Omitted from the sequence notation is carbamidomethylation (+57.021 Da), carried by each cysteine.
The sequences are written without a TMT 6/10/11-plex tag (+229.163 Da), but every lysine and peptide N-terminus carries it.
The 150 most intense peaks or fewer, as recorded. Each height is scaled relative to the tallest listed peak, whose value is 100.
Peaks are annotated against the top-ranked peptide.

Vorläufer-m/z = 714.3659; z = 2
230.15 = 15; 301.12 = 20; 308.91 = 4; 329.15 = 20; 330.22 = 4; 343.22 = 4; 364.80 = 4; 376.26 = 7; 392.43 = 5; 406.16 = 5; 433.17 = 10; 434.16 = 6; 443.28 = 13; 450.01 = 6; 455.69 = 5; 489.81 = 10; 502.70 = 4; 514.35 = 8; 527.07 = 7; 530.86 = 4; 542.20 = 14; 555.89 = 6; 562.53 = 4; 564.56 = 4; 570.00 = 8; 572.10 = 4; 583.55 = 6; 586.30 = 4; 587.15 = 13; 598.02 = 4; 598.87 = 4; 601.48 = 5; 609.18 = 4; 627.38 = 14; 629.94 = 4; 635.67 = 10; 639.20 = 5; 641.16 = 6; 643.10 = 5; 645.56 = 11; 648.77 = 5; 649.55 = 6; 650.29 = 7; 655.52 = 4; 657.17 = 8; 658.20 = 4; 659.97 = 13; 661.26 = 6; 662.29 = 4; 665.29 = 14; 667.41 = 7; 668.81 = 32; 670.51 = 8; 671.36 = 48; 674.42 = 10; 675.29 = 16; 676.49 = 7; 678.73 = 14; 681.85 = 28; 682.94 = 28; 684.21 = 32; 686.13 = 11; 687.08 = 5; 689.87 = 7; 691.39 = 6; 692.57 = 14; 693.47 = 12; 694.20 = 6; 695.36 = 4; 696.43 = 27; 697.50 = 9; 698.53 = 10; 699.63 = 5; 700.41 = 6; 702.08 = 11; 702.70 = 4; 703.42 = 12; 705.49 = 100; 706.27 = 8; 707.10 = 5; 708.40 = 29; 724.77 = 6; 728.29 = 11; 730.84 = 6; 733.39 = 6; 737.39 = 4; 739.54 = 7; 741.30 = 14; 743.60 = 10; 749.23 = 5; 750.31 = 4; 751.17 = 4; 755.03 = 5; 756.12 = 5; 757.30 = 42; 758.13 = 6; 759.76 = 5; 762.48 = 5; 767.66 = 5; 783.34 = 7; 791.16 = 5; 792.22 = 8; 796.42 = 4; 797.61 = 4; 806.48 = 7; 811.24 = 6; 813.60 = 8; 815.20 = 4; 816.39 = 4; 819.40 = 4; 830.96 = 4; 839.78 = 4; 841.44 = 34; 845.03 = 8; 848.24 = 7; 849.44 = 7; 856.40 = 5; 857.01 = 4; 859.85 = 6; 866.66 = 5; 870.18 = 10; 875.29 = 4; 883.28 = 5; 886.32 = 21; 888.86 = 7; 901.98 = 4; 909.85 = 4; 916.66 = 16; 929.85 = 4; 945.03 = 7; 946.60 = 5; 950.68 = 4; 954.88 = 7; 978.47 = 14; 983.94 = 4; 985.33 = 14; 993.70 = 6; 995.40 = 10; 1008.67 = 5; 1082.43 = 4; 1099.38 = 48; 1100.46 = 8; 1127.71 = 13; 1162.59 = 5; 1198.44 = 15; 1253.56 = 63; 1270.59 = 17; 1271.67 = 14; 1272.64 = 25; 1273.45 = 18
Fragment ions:
705.49  parent-H2O++
1253.56  b9
671.36  b4
1099.38  y9
757.30  y6
841.44  b6
886.32  y7
301.12  a1
329.15  b1
985.33  y8
542.20  b3
627.38  b9++
978.47  b7
443.28  b2
587.15  y4
728.29  b5
433.17  y3-NH3
489.81  b7++
1100.46  y9 13C
514.35  a3
758.13  y6 13C
1082.43  y9-NH3
Candidate sequences:
1. VNVEGIHCDR (prob. 0.99)
Modifications: only the fixed ones
Calculated monoisotopic mass: 1426.7190 Da
Precursor error: -1.2 ppm
Share of listed intensity explained: 34%
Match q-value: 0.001
Protein: Laminin subunit alpha-2 (LAMA2, P24043)
Protein's organism: Homo sapiens
Neutral mass: 1426.717 Da
Order not fixed by the main ion series: C8-D9

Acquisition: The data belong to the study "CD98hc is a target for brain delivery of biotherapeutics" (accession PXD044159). Material from Homo sapiens was analysed. The peptides result from digestion with trypsin. Mass spectrometer: Orbitrap Fusion. Fragmentation method: CID. Fragments were measured at unit resolution, so match them within 0.5 m/z.